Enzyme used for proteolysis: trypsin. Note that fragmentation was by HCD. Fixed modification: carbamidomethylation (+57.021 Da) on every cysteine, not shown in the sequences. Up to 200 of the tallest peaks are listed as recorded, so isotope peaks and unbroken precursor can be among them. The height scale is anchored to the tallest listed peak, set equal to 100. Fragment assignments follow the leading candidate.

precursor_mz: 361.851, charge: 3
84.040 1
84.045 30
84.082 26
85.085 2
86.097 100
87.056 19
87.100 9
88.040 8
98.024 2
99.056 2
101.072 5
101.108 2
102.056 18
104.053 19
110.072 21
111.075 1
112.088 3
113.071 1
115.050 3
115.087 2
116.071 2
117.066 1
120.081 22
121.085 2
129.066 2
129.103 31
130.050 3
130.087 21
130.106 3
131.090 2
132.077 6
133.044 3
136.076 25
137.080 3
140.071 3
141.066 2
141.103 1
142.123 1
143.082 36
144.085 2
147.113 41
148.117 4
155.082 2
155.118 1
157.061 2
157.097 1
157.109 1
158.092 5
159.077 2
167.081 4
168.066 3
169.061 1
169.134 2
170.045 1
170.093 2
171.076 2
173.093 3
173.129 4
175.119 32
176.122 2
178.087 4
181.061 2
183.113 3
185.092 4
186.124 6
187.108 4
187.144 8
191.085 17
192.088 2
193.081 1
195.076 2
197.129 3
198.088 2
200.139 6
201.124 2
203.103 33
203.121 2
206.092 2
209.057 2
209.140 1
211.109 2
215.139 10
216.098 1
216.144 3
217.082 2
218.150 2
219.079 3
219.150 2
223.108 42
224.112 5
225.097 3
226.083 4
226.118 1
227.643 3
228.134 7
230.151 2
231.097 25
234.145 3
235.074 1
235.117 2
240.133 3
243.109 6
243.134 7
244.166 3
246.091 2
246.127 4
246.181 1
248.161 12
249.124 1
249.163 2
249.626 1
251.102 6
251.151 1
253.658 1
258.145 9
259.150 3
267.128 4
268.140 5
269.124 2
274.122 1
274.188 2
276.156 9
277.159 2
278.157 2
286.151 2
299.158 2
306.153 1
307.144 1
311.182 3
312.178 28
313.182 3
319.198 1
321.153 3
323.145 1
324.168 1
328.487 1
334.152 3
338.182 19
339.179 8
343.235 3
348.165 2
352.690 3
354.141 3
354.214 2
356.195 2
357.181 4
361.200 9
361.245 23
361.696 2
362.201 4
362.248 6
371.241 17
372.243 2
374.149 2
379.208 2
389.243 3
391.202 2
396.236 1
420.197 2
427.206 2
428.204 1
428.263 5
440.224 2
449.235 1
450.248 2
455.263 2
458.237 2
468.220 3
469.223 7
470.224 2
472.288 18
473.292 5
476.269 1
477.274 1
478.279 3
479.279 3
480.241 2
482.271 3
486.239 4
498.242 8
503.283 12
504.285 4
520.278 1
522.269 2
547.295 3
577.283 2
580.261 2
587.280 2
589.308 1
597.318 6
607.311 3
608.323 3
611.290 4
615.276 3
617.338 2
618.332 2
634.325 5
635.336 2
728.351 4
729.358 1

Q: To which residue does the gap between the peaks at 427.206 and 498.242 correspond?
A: Observed 71.036, residue mass 71.037, matched to alanine (A).

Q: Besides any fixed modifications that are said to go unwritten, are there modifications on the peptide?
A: Negative.

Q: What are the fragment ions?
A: 175.119 y1; 312.178 y2; 427.206 y3; 498.242 y4; 299.158 y5++; 728.351 y6; 228.134 b2; 356.195 b3; 157.109 y1-H2O; 158.092 y1-NH3; 420.197 y7-NH3++; 211.109 b2-NH3; 338.182 b3-H2O; 469.223 b4-H2O; 200.139 a2; 374.149 NQM internal; 84.045 immonium Q-NH3; 86.097 immonium L/I; 87.056 immonium N; 88.040 immonium D; 101.072 immonium Q; 104.053 immonium M; 110.072 immonium H; 112.088 immonium R-NH3; 87.100 immonium L/I isotope; 111.075 immonium H isotope; 176.122 y1 isotope; 313.182 y2 isotope; 470.224 b4-H2O isotope; 729.358 y6 isotope

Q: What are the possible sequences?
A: INQMVADHR
Match confidence: 98%

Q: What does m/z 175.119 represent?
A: You are looking at y1 at m/z 175.119, which corresponds to the last residue (R), charge 1+.

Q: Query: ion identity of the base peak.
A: m/z 86.097: immonium L/I, the immonium ion of leucine or isoleucine.

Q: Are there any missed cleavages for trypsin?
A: There are none.

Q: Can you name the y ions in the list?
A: y1, y2, y3, y4, y5 and y6.